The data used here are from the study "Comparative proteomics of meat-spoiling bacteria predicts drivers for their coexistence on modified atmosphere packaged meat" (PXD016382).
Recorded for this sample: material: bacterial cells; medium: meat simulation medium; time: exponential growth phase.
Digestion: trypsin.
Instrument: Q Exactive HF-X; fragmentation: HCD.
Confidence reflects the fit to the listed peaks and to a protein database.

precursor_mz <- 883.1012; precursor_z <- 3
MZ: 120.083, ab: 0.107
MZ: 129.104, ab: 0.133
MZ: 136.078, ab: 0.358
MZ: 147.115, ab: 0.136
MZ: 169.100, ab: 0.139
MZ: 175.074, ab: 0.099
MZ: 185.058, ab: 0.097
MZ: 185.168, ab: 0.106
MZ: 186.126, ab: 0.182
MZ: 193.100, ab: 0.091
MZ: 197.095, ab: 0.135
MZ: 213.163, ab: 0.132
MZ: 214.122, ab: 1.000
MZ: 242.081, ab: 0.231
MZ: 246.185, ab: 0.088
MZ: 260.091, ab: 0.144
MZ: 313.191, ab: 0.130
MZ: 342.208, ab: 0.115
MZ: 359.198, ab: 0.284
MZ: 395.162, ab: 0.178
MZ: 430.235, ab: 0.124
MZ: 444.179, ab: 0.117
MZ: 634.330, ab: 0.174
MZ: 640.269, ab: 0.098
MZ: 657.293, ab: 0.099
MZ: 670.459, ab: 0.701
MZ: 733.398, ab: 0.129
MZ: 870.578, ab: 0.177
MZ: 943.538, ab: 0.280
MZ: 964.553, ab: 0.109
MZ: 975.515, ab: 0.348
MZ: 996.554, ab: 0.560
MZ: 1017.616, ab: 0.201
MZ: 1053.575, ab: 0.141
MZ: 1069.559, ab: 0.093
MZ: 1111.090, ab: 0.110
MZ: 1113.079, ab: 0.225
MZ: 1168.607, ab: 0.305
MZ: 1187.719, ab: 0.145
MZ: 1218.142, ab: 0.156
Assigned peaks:
* 147.115 = y1
* 359.198 = y3
* 430.235 = y4
* 634.330 = y6
* 733.398 = y7
* 943.538 = y9
* 975.515 = y18(2+)
* 1069.559 = y20(2+)
* 1113.079 = y21(2+)
* 260.091 = b3
* 129.104 = y1-H2O
* 185.058 = b2-H2O
* 242.081 = b3-H2O
* 175.074 = a2
* 395.162 = internal SGYS
* 120.083 = Imm-F
* 136.078 = Imm-Y
Possible peptides:
1) DSGYSSTPVTFKDGFDPIVGFAPDK (good, 90%)
Modified residues: none; Molecular formula: C121H175N27O40; Backbone bonds with an ion: 10 of 24; Protein: NrdH-redoxin (BTBSAS_210026, A0A1D2L9A2); Taxon: Brochothrix thermosphacta; Neutral mass: 2646.282 Da; Stretches of unproven order: D1-G3, S6-T7, P8-D16, P17-I18, G20-F21, P23-D24
Looks chimeric with: VNVDDNPDTSKEFGIM(ox)SIPTLLVK, 3+, precursor 883.47. Ions: b2 214.122, y2 246.185, b3 313.191, b6 657.293, y6 670.459, y8 870.578, y9 1017.616, y11 1187.719